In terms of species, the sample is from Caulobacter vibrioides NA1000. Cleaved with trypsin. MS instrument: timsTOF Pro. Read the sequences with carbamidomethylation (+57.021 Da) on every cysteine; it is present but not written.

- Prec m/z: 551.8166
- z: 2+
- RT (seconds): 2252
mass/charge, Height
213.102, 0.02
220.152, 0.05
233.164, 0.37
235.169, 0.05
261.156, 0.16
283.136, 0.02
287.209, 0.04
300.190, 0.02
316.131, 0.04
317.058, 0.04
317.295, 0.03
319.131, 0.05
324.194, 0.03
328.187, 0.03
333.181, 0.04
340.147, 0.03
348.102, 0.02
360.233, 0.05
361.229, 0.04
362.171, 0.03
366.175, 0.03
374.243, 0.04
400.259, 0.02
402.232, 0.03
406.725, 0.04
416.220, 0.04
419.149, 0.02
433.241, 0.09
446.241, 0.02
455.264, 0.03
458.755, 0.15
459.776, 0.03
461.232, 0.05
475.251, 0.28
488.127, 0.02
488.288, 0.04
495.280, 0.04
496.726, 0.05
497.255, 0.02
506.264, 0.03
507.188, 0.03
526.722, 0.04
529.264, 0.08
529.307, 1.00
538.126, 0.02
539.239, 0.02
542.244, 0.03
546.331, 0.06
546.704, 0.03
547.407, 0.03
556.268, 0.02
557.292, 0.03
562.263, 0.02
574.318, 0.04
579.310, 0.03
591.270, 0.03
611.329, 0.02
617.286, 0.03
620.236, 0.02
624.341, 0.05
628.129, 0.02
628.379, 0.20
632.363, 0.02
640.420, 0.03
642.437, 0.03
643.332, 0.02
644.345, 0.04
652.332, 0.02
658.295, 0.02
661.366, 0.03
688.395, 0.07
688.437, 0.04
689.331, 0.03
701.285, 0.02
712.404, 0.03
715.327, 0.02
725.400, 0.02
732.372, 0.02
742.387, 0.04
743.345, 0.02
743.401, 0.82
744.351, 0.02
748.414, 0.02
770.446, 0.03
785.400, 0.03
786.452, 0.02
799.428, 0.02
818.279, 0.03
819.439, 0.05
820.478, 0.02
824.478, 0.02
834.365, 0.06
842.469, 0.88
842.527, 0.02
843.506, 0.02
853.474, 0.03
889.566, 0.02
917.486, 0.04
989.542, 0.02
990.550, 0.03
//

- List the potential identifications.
  LFVDVPVSAR (0.99)

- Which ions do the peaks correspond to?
  y5+ (529.307), y6+ (628.379), y7+ (743.401), y8+ (842.469), y9+ (989.542), y9++ (495.280), b2+ (261.156), b3+ (360.233), b4+ (475.251), b5+ (574.318), b7+ (770.446), y7-H2O+ (725.400), y8-H2O+ (824.478), a2+ (233.164), int(FVD) (362.171)

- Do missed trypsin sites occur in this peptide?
  No, none.

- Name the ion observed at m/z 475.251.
  The peak at m/z 475.251 is b4+: the first 4 residues (LFVD), charge 1+.

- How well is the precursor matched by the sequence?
  Against the calculated m/z of 551.8164, the error is +0.4 ppm.